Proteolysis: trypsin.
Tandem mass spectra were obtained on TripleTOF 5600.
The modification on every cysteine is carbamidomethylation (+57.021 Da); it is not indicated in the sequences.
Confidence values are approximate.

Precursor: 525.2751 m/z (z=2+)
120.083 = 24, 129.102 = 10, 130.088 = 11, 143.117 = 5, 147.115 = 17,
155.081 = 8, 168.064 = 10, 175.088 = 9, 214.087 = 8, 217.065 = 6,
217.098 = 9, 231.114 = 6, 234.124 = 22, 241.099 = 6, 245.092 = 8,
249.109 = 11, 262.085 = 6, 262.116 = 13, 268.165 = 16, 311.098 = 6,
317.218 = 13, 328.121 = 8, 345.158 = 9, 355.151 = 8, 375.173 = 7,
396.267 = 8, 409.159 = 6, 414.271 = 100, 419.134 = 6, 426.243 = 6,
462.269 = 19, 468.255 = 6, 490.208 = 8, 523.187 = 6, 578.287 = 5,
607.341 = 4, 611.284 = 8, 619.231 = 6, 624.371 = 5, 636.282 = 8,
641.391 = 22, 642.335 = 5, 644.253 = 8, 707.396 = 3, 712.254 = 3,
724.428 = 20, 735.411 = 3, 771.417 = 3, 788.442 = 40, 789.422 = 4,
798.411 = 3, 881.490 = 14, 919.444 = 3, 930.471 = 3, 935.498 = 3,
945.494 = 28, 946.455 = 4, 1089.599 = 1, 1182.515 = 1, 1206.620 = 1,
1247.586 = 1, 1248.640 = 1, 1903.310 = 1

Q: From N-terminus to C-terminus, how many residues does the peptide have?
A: Residues: 9.

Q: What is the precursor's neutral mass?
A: Using (m/z − 1.00728) × 2, the mass is 1048.536 Da.

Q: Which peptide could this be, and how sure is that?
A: {"NFM(+15.99)NLPGIK": 0.99}

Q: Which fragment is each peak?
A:
120.08  immonium F
129.10  y1-H2O
130.09  y1-NH3
147.12  y1
155.08  int PG
234.12  a2
245.09  b2-NH3
262.09  int M(+15.99)N
262.12  b2
268.17  int LPG
317.22  y3
345.16  b3-CH4SO
375.17  int M(+15.99)NL
409.16  b3
414.27  y4
468.26  y8^2
523.19  b4
624.37  y6-NH3
636.28  b5
641.39  y6
771.42  y7-NH3
788.44  y7
935.50  y8

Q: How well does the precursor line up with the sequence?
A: The calculated m/z equals 525.2761; accordingly, the error equals -1.8 ppm.